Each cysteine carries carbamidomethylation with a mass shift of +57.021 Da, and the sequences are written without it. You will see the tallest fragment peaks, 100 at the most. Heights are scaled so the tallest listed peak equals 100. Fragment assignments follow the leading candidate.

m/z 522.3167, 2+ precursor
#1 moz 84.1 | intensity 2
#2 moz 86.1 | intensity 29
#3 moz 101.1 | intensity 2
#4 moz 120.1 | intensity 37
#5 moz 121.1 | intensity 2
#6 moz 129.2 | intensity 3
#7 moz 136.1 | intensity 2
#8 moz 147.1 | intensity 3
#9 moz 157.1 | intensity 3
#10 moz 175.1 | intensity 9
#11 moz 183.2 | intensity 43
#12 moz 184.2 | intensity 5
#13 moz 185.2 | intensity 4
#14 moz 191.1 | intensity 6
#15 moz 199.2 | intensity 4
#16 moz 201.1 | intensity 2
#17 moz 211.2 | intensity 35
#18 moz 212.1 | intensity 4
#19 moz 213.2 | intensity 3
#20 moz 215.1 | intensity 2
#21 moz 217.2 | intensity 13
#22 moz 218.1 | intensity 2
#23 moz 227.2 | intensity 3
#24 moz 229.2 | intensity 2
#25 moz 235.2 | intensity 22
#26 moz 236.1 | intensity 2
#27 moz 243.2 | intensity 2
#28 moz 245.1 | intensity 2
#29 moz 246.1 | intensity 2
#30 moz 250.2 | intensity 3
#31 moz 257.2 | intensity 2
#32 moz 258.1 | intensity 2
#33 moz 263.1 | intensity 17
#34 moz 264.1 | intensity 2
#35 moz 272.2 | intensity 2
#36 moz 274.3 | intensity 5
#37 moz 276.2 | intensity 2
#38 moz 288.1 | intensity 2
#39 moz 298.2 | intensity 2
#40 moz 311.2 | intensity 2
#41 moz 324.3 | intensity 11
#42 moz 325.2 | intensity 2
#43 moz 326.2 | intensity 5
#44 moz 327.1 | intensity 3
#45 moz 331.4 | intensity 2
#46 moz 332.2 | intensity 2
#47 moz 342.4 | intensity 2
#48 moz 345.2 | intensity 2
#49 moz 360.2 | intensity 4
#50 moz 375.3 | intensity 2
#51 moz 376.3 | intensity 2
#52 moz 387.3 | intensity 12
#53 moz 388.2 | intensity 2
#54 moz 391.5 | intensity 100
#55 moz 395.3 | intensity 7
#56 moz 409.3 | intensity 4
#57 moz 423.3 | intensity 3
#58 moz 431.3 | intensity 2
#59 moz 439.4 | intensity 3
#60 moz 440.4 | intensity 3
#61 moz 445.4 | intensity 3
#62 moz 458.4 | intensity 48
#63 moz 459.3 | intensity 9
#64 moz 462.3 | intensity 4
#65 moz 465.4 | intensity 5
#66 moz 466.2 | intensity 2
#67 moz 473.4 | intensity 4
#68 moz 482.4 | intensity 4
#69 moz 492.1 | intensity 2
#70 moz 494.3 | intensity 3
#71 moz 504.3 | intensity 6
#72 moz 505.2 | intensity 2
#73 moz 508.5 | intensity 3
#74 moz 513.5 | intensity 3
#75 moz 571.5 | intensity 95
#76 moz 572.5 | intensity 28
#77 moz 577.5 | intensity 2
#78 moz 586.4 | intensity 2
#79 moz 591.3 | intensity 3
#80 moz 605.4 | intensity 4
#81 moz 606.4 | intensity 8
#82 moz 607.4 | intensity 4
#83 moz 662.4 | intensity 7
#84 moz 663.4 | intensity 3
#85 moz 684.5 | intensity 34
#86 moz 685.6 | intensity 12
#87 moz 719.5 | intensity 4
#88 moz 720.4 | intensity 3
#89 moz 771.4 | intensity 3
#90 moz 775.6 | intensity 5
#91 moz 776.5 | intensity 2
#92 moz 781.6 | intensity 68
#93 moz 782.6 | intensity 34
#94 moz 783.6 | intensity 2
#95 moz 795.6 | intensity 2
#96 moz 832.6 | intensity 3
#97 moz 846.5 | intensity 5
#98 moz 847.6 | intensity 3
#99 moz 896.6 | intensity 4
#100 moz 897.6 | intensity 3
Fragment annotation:
- 175.1: y1 +R
- 274.3: y2 +V
- 387.3: y3 +I
- 458.4: y4 +A
- 571.5: y5 +L
- 684.5: y6 +L
- 781.6: y7 +P
- 391.5: y7++
- 896.6: y8 +D
- 263.1: b2 +FD
- 360.2: b3 +P
- 473.4: b4 +L
- 586.4: b5 +L
- 157.1: y1-H2O
- 257.2: y2-NH3
- 245.1: b2-H2O
- 235.2: a2
- 86.1: L/I immonium
- 388.2: y3 13C
- 459.3: y4 13C
- 572.5: y5 13C
- 685.6: y6 13C
- 782.6: y7 13C
- 897.6: y8 13C
Candidate sequences:
1) FDPLLAIVR, 99%
Mods: none; Formula: C50H82N12O12; Theoretical neutral mass: 1042.6175 Da; Intensity explained: 61%; Cleavages seen: 8 of 8; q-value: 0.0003; Protein match: Apicomplexan specific coiled coil protein (TGME49_269330, A0A125YPX2); Residues the ladder does not order: none

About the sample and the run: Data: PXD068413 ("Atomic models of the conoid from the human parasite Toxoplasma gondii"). Source species: Toxoplasma gondii. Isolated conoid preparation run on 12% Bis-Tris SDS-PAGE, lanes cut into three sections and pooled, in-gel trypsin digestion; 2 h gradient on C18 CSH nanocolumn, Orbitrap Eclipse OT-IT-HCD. The protein sample was treated with trypsin for digestion. Instrument for these spectra: Orbitrap Eclipse. The fragment scans are low resolution (about ±0.5 m/z).